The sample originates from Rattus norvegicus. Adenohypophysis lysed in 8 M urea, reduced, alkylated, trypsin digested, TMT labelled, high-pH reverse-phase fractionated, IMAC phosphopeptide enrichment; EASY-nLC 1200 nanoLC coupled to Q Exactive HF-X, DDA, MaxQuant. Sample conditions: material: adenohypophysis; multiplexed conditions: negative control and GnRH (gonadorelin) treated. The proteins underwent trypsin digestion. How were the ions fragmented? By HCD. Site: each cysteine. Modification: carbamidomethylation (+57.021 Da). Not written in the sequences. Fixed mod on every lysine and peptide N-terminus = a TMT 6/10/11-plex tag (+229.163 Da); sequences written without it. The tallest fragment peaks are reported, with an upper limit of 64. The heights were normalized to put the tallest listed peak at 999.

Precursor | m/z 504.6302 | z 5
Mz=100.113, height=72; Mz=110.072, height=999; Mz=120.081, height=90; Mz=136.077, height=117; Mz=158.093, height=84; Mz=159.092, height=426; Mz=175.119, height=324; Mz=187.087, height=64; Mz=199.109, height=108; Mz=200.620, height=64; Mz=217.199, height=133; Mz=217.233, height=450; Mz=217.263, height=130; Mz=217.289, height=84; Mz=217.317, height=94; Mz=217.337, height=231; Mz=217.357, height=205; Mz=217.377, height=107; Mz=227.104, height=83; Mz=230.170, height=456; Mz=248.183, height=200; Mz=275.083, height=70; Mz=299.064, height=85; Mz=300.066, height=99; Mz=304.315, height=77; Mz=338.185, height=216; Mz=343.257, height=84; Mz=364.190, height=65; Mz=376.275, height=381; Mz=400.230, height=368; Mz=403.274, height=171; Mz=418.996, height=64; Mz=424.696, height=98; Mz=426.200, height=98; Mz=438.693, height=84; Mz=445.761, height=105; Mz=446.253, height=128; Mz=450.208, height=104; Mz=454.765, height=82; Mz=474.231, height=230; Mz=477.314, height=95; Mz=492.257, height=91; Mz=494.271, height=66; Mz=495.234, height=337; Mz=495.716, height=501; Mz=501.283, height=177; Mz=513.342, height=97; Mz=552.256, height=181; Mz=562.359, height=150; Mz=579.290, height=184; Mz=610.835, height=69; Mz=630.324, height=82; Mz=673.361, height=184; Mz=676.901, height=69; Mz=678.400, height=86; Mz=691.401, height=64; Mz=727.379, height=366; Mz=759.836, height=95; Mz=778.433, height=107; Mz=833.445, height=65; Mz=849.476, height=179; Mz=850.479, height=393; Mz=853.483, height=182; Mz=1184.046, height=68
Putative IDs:
- MMSHCNLWDNHHPETPQR (0.90)
Monoisotopic mass: 2518.1255 Da | Precursor error: -4.3 ppm | Explained intensity: 41% | Bonds covered: 11 of 17 | Organism: Rattus norvegicus | Neutral mass: 2518.115 Da | Order not shown by the fragments: M1-M2, H4-C5, W8-N10, P16-Q17
Peak annotations:
Mz=100.113, height=72, label=unknown; Mz=110.072, height=999, label=H immonium; Mz=120.081, height=90, label=unknown; Mz=136.077, height=117, label=unknown; Mz=158.093, height=84, label=y1-NH3; Mz=159.092, height=426, label=W immonium; Mz=175.119, height=324, label=y1; Mz=187.087, height=64, label=unknown; Mz=199.109, height=108, label=unknown; Mz=200.620, height=64, label=y3++; Mz=217.199, height=133, label=unknown; Mz=217.233, height=450, label=unknown; Mz=217.263, height=130, label=unknown; Mz=217.289, height=84, label=unknown; Mz=217.317, height=94, label=unknown; Mz=217.337, height=231, label=unknown; Mz=217.357, height=205, label=unknown; Mz=217.377, height=107, label=unknown; Mz=227.104, height=83, label=unknown; Mz=230.170, height=456, label=cleaved tag; Mz=248.183, height=200, label=unknown; Mz=275.083, height=70, label=unknown; Mz=299.064, height=85, label=unknown; Mz=300.066, height=99, label=unknown; Mz=304.315, height=77, label=unknown; Mz=338.185, height=216, label=unknown; Mz=343.257, height=84, label=unknown; Mz=364.190, height=65, label=y6++; Mz=376.275, height=381, label=unknown; Mz=400.230, height=368, label=y3; Mz=403.274, height=171, label=unknown; Mz=418.996, height=64, label=unknown; Mz=424.696, height=98, label=unknown; Mz=426.200, height=98, label=unknown; Mz=438.693, height=84, label=b5++; Mz=445.761, height=105, label=unknown; Mz=446.253, height=128, label=unknown; Mz=450.208, height=104, label=unknown; Mz=454.765, height=82, label=unknown; Mz=474.231, height=230, label=unknown; Mz=477.314, height=95, label=unknown; Mz=492.257, height=91, label=b2; Mz=494.271, height=66, label=unknown; Mz=495.234, height=337, label=unknown; Mz=495.716, height=501, label=b6++; Mz=501.283, height=177, label=y4; Mz=513.342, height=97, label=unknown; Mz=552.256, height=181, label=b7++; Mz=562.359, height=150, label=unknown; Mz=579.290, height=184, label=b3; Mz=610.835, height=69, label=unknown; Mz=630.324, height=82, label=y5; Mz=673.361, height=184, label=unknown; Mz=676.901, height=69, label=unknown; Mz=678.400, height=86, label=unknown; Mz=691.401, height=64, label=unknown; Mz=727.379, height=366, label=y6; Mz=759.836, height=95, label=b10++; Mz=778.433, height=107, label=unknown; Mz=833.445, height=65, label=unknown; Mz=849.476, height=179, label=unknown; Mz=850.479, height=393, label=unknown; Mz=853.483, height=182, label=unknown; Mz=1184.046, height=68, label=unknown